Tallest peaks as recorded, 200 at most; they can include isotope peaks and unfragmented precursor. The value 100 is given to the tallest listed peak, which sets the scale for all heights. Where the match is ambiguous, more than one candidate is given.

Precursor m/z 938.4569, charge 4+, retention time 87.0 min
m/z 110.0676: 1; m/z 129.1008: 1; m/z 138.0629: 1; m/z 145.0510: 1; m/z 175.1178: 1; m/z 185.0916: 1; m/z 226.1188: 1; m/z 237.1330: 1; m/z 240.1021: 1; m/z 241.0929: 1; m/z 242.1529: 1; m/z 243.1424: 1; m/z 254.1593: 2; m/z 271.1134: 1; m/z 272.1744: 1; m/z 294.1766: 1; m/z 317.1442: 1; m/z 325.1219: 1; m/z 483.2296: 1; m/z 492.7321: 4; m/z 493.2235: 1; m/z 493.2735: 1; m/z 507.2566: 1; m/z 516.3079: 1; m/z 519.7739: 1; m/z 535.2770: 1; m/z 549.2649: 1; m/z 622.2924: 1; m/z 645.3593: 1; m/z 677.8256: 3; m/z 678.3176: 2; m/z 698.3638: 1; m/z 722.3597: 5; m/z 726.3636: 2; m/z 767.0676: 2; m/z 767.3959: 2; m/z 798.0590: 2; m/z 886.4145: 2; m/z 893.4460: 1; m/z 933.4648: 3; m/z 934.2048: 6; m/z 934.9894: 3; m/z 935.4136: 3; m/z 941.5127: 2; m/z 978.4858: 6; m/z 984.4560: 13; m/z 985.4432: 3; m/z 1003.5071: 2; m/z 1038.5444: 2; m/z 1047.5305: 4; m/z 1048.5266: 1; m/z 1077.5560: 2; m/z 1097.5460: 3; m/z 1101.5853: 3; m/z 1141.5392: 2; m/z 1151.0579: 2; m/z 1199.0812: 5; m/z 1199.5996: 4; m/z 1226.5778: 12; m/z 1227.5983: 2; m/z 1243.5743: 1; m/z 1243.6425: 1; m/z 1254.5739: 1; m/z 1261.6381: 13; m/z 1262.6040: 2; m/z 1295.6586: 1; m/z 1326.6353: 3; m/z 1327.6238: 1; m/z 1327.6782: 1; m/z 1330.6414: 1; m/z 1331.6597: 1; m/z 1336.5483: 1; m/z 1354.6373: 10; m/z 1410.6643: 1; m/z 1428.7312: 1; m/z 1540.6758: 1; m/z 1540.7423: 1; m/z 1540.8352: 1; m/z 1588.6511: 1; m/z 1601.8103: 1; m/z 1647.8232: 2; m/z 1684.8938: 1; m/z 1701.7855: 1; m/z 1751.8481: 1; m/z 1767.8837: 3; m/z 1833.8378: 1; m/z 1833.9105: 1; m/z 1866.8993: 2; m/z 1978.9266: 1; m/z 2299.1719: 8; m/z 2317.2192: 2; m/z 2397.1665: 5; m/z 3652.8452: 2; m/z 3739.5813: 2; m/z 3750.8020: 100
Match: PRPAAGGDFDIEQPPVHT(+79.97)PSPRSPSVGEFELVER
P(correct): 35%
Competing matches: PRPAAGGDFDIEQPPVHTPSPRS(+79.97)PSVGEFELVER - 30%; PRPAAGGDFDIEQPPVHTPS(+79.97)PRSPSVGEFELVER - 20%
Neutral mass: 3749.798 Da
Explained peaks, assuming the first: precursor at 3750.80, b10 at 984.46, y11 at 1261.64, b12 at 1226.58, b13 at 1354.64, y21-H3PO4 at 2299.17, y8 at 978.49, precursor-NH3⁴⁺ at 934.20, y21 at 2397.17, b8 at 722.36, y21²⁺ at 1199.08, b10²⁺ at 492.73, y17-H3PO4²⁺ at 934.99, y20-H3PO4²⁺ at 1101.59, b13²⁺ at 677.83, b11 at 1097.55, a13 at 1326.64, y16-H2O at 1767.88, b14²⁺ at 726.36, y9 at 1077.56, b2 at 254.16, b16 at 1647.82, y18-H3PO4²⁺ at 1003.51, y20-H2O²⁺ at 1141.54, y11-H2O at 1243.64, internal PS at 185.09, b11²⁺ at 549.26, y16²⁺ at 893.45, y4 at 516.31, y12-H2O at 1330.64, internal QP at 226.12, y5 at 645.36, y14 at 1601.81, y1 at 175.12, y22-NH3²⁺ at 1254.57, b2-NH3 at 237.13

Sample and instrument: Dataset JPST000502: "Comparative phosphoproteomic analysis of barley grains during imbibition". Sample details: organism: Hordeum vulgare; strain: Golden Promise; material: embryo; extract: phosphopeptide enrichment (HAMMOC, titania). Proteins were proteolysed with trypsin. The instrument was TripleTOF 5600.